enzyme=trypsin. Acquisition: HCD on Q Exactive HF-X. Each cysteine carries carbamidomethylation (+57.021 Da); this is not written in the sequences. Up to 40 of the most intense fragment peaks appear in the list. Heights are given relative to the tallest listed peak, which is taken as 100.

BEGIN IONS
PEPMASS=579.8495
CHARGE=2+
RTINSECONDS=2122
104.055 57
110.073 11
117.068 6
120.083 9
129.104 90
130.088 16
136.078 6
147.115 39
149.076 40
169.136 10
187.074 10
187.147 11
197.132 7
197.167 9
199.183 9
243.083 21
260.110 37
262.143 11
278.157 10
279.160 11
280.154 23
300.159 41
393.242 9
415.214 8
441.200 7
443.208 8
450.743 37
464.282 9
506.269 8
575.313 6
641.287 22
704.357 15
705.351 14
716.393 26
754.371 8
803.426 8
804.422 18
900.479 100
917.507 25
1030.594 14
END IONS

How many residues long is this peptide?
Residues: 10.

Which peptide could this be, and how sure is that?
1) KLIVSDQIDK (confidence 99%)

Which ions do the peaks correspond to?
y1-H2O = 129.104 | y1-NH3 = 130.088 | y1 = 147.115 | y2 = 262.143 | y8-NH3 2+ = 450.743 | y6 = 705.351 | y7 = 804.422 | y8-NH3 = 900.479 | y8 = 917.507 | y9 = 1030.594